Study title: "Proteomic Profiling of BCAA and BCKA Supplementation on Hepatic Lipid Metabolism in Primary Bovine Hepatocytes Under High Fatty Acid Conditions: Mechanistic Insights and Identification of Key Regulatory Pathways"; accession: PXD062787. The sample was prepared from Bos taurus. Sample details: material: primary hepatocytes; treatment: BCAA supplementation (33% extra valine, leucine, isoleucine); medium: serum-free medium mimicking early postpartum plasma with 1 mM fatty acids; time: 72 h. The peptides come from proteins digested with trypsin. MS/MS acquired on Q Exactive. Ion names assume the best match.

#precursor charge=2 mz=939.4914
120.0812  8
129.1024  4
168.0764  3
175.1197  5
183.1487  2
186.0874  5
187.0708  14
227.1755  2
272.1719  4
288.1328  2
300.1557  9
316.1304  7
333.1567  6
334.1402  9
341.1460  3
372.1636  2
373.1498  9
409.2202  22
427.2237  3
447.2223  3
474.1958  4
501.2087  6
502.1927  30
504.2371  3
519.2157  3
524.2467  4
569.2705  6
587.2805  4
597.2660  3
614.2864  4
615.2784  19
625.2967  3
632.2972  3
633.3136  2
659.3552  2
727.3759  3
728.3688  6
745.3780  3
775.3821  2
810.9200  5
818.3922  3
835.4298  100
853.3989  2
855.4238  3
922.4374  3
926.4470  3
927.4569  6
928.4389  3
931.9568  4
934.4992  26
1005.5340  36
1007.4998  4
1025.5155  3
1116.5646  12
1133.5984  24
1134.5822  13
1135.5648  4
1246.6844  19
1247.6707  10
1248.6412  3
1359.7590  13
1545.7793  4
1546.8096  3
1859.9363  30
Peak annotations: imm. F at 120.0812 | b_2-H2O at 168.0764 | y_1 at 175.1197 | b_2 at 186.0874 | internal GE at 187.0708 | internal LL at 227.1755 | internal GEL at 300.1557 | b_3-NH3 at 316.1304 | b_3 at 333.1567 | internal FGE at 334.1402 | b_4-H2O at 372.1636 | b_4-NH3 at 373.1498 | y_3 at 409.2202 | internal FGEL at 447.2223 | b_5-H2O at 501.2087 | b_5-NH3 at 502.1927 | b_5 at 519.2157 | y_4 at 524.2467 | b_6-H2O at 614.2864 | b_6-NH3 at 615.2784 | y_5 at 625.2967 | b_6 at 632.2972 | b_7-H2O at 727.3759 | b_7-NH3 at 728.3688 | b_7 at 745.3780 | y_7-NH3 at 818.3922 | y_7 at 835.4298 | b_8-H2O at 855.4238 | b_9-NH3 at 927.4569 | y_8 at 934.4992 | y_9 at 1005.5340 | y_10-NH3 at 1116.5646 | y_10 at 1133.5984 | y_11 at 1246.6844 | y_12 at 1359.7590
Interpretation: QGFGELLQAVPLTDSFR
Probability correct: 99%
PTMs: none
Molecular formula: C85H132N22O26
Precursor error: -0.0 ppm
Share of listed intensity explained: 76%
Cleavages seen: 12 of 16
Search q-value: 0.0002
From protein: DNA repair nuclease/redox regulator APEX1 (APEX1, P23196)
Species: Bos taurus
Order taken from the database: Q1-G2, G4-E5, P11-L12, S15-F16